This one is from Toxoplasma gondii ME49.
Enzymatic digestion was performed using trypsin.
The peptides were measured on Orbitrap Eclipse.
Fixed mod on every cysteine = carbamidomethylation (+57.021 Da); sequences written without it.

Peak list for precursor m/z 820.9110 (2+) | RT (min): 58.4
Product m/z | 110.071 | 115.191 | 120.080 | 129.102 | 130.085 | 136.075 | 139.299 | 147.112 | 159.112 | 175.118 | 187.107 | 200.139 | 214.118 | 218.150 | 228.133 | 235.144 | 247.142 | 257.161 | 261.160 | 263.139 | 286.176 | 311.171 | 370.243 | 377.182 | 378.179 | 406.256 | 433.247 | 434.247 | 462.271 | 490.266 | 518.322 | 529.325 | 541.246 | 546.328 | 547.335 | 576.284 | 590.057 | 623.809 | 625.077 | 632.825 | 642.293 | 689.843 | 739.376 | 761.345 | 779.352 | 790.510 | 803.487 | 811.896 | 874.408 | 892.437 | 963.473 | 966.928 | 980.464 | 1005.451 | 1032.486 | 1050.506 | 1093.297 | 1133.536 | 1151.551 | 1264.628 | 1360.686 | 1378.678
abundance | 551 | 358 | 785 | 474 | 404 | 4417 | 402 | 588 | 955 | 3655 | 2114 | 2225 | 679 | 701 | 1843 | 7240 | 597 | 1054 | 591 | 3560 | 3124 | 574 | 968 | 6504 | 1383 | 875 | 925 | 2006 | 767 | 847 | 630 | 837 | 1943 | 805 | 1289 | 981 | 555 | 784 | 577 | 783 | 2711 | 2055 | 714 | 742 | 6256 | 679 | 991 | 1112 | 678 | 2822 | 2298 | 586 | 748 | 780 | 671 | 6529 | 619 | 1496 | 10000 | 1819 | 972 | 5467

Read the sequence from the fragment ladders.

Precursor (2+) at m/z 820.9110: neutral mass 1639.807 Da.

Series: y; read from: C-terminus; start: water plus a proton (19.018):
y1 147.112: +128.094 = K
y2 218.150: +71.038 = A
y3 378.179: +160.029 = C(+57.02)
y4 541.246: +163.067 = Y
y5 642.293: +101.047 = T
y6 779.352: +137.059 = H
y7 892.437: +113.085 = L/I
y8 963.473: +71.036 = A
y9 1050.506: +87.033 = S
y10 1151.551: +101.045 = T
y11 1264.628: +113.077 = L/I
y12 1378.678: +114.050 = N
Taking the last y ion from MH+ leaves 262.14 = perhaps V + Y (order unknown)

b ions: N-terminus first, starting mass one proton (1.007):
b2 263.139: +262.132 = perhaps V + Y (order unknown)
b3 377.182: +114.043 = N
b4 490.266: +113.084 = L/I

Sequence with mass gaps: [gap 262.132]NLTSALHTYCAK. Any L could be I.

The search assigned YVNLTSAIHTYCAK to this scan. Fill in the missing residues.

YV accounts for the 262.132 gap (calc. 262.132).
Total: 1639.803 Da calculated, 1639.807 Da from the precursor.

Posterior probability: 99%
Assignments:
147.11: y1
218.15: y2
378.18: y3
541.25: y4
642.29: y5
779.35: y6
892.44: y7
963.47: y8
1050.51: y9
1151.55: y10
576.28: y10^2
1264.63: y11
632.83: y11^2
1378.68: y12
689.84: y12^2
739.38: y13^2
263.14: b2
377.18: b3
490.27: b4
129.10: y1-18
130.09: y1-17
200.14: y2-18
761.35: y6-18
1032.49: y9-18
1133.54: y10-18
623.81: b11-17^2
235.14: a2
462.27: a4
811.90: p-18^2
214.12: int. VN
228.13: int. NL
110.07: imm(H)
136.08: imm(Y)